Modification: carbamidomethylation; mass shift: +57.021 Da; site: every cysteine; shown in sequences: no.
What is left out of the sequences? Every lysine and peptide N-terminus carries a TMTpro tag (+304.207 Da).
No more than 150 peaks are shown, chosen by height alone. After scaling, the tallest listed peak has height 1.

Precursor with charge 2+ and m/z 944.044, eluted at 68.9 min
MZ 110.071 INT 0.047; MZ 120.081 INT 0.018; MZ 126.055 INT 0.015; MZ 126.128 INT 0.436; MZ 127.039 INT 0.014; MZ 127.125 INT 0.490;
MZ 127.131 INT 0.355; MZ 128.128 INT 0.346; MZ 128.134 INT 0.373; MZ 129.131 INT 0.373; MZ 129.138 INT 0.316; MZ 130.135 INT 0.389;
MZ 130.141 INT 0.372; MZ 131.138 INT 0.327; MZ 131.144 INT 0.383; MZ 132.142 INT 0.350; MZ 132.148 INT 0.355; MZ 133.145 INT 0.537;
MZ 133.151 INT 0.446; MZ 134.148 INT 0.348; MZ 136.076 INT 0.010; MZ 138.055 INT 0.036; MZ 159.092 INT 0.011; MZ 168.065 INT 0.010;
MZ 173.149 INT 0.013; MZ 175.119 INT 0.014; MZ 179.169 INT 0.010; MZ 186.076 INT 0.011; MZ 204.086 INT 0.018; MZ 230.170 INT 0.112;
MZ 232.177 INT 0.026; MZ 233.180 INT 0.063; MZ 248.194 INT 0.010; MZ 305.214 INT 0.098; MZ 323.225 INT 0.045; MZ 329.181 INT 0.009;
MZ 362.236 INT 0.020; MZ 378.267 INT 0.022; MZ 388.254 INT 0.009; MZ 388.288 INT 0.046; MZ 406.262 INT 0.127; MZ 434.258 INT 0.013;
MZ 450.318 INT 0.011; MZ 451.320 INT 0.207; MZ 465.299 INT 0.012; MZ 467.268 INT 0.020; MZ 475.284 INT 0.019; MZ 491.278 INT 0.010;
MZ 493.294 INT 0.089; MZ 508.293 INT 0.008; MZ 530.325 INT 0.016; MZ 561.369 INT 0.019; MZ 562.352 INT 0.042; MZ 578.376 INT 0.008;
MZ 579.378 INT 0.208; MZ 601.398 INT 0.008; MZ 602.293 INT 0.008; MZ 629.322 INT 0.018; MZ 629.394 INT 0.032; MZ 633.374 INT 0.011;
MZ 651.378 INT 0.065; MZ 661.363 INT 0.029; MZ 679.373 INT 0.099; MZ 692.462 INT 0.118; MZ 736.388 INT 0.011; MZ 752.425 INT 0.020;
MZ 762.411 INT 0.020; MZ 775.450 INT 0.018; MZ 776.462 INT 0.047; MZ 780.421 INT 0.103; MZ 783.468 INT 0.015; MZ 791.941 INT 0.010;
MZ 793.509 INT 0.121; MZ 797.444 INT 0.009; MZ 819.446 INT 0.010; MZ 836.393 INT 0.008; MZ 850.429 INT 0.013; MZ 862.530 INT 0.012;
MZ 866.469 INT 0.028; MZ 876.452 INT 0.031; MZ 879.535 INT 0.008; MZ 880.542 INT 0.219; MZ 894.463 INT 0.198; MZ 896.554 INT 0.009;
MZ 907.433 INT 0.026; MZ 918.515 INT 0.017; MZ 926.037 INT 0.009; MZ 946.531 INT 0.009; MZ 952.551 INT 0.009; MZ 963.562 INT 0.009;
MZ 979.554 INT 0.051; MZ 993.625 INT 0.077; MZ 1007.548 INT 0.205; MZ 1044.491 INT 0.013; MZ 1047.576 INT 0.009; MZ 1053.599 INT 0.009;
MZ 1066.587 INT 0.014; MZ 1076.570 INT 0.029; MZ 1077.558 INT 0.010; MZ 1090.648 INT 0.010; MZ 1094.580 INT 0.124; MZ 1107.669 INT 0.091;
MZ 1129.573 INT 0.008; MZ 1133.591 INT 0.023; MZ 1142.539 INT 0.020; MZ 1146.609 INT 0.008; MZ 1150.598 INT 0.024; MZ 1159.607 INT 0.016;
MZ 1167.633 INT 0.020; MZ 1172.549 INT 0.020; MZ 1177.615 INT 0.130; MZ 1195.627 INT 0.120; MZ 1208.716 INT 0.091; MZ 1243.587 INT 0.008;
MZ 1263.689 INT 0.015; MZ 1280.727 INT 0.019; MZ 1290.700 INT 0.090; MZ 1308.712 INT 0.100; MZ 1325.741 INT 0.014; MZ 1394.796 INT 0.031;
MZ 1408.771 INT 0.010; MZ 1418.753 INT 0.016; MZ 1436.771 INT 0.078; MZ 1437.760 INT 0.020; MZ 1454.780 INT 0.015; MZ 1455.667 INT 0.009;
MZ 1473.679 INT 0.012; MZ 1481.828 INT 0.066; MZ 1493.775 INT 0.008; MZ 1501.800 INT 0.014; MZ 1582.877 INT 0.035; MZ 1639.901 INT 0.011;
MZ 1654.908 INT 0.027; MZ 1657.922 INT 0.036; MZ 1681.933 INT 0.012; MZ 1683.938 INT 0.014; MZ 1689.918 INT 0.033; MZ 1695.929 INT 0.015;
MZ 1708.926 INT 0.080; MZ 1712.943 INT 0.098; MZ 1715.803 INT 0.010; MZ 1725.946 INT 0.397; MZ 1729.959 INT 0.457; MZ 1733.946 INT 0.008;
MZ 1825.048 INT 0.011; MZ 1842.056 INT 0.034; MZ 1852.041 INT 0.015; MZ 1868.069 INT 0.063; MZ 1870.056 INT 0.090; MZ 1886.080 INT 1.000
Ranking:
  TSWTNLSTIQK (near certain)
Modified residues: only the fixed ones; Chemical formula: C72[13C]14H141N17[15N]4O25; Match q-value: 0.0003; Order not shown by the fragments: none
Ion assignments: 133.15: reporter, 127.13: reporter, 133.15: reporter, 126.13: reporter, 130.14: reporter, 131.14: reporter, 129.13: reporter, 128.13: reporter, 130.14: reporter, 132.15: reporter, 127.13: reporter, 132.14: reporter, 134.15: reporter, 128.13: reporter, 131.14: reporter, 129.14: reporter, 880.54: y5, 579.38: y2, 451.32: y1, 1007.55: b6, 894.46: b5, 1177.62: b8-H2O, 406.26: b1, 1094.58: b7, 793.51: y4, 1195.63: b8, 692.46: y3, 780.42: b4, 1308.71: b9, 679.37: b3, 305.21: whole tag, 1208.72: y8, 1107.67: y7, 1290.70: b9-H2O, 493.29: b2, 1436.77: b10, 993.63: y6, 1481.83: y10, 651.38: a3, 979.55: a6, 562.35: y2-NH3, 876.45: b5-H2O, 1394.80: y9, 661.36: b3-H2O, 1076.57: b7-H2O, 866.47: a5, 378.27: a1, 752.43: a4, 762.41: b4-H2O, 1167.63: a8, 561.37: y2-H2O, 475.28: b2-H2O, 1418.75: b10-H2O, 1066.59: a7, 465.30: a2, 862.53: y5-H2O, 159.09: immonium W, 1090.65: y7-NH3, 1408.77: a10, 1077.56: b7-NH3, 329.18: int TNL

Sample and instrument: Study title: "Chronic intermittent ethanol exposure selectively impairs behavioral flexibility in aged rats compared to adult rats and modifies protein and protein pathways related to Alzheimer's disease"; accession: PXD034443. The sample was taken from Rattus norvegicus. Sample details: material: hippocampus; time: young adult (8 weeks old at start); tmt mix: ethanol gavage and water gavage rats; fraction: 15. Peptides were generated by digestion with trypsin. The instrument used was Q Exactive HF.